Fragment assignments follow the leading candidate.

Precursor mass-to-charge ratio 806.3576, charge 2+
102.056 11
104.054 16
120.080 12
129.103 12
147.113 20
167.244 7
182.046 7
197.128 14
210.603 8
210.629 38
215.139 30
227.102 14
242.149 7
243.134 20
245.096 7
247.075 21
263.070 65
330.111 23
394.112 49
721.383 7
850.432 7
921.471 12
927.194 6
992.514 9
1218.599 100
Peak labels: 147.113 is y1; 721.383 is y6; 850.432 is y7; 921.471 is y8; 992.514 is y9; 1218.599 is y11; 263.070 is b2; 394.112 is b3; 129.103 is y1-H2O; 330.111 is b3-CH4SO; 215.139 is internal-LE-CO; 227.102 is internal-PE; 243.134 is internal-LE; 247.075 is internal-DM; 102.056 is E immonium; 104.054 is M immonium; 120.080 is F immonium
ID: M(ox)DMPEAAENLEAFK [leaning, 65%]; or MDM(ox)PEAAENLEAFK [doubtful, 30%]
Too few site-determining ions to place the modification firmly.
Protein: GTPase Obg (obg, P20964) | Protein positions: 284-297 | Protein's organism: Bacillus subtilis

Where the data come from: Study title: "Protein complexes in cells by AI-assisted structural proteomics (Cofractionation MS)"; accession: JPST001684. organism=Bacillus subtilis subsp. subtilis str. 168. Sample details: strain: 168. The protease used was trypsin. Analysis was carried out on Q Exactive.